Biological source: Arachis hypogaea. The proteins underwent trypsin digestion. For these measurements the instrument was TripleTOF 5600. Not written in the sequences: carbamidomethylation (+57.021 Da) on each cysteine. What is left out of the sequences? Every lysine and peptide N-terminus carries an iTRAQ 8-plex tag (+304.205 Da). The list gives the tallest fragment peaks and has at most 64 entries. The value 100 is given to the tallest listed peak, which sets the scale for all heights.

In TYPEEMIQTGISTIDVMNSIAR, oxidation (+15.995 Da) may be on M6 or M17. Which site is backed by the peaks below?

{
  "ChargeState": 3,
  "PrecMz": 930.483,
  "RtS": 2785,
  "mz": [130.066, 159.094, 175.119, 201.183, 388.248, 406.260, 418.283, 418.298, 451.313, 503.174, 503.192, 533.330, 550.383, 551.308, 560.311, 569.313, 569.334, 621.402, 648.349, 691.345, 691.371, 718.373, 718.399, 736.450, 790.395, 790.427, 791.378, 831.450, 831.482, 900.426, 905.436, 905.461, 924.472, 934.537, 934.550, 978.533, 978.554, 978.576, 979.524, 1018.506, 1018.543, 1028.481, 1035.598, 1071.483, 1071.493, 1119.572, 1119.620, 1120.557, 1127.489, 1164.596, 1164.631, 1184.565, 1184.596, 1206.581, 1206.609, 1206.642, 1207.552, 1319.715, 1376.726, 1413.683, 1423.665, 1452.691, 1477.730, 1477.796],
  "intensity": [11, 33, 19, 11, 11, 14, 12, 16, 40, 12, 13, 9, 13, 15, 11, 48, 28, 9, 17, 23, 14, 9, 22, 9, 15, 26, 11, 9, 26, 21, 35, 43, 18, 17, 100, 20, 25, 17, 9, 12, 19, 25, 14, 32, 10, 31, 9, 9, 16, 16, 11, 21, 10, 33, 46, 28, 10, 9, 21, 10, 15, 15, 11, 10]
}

The signal assigned to y8+ at 905.461, y10+ at 1119.572 and y11+ at 1206.609 is compatible with M6 and not with M17. Assigned site M6: TYPEEM[+15.9949]IQTGISTIDVMNSIAR.

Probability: 99%
Fragment matches:
y1+	175.119
b1+	406.260
b2-H2O+	551.308
y5+	560.311
b2+	569.334
y6+	691.345
y7+	790.427
y8+	905.461
b5+	924.472
y9+	1018.543
b6+	1071.493
y10+	1119.572
b7+	1184.596
y11+	1206.609
y12+	1319.715
y13+	1376.726
b9+	1413.683
b10-H2O+	1452.691
y14+	1477.796
Looks chimeric with: LGENIFWGSGSDWTPTDAVK, charge 3, m/z 930.15; its peaks: y4+ 736.450, y6+ 934.550, b6+ 978.554, y7+ 1035.598, b7+ 1164.631